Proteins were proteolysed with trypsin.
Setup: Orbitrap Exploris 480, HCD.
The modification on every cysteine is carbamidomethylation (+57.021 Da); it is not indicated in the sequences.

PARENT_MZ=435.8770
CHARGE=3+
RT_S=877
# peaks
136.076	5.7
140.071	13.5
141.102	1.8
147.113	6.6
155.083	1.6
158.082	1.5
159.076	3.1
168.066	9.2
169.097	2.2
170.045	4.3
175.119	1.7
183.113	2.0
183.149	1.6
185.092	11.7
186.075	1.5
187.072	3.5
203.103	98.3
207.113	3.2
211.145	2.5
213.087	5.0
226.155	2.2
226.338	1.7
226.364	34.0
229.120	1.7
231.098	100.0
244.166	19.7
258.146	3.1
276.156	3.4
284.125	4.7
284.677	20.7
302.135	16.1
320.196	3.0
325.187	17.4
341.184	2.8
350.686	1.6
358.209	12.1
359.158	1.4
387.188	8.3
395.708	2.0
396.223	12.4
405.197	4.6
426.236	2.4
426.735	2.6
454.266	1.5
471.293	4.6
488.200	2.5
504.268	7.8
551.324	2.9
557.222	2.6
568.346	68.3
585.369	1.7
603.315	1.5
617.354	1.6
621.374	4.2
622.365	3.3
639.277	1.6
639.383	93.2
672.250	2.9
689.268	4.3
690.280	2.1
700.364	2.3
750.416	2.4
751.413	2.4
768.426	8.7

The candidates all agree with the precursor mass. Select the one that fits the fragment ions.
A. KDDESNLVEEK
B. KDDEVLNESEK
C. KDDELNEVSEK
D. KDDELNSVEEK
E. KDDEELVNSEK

A; KDDESNLVEEK. Matches (b and y ions) = 9 for A, 6 for B, 4 for C, 7 for D and 4 for E.

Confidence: 0.99
Fragment assignments: y1 +K at 147.113 | y2 +E at 276.156 | y3 +E at 405.197 | y3²⁺ at 203.103 | y4 +V at 504.268 | y5 +L at 617.354 | b3 +KDD at 359.158 | b4 +E at 488.200 | b6 +SN at 689.268 | y2-H2O at 258.146 | y3-H2O at 387.188 | b5-H2O at 557.222 | b6-NH3 at 672.250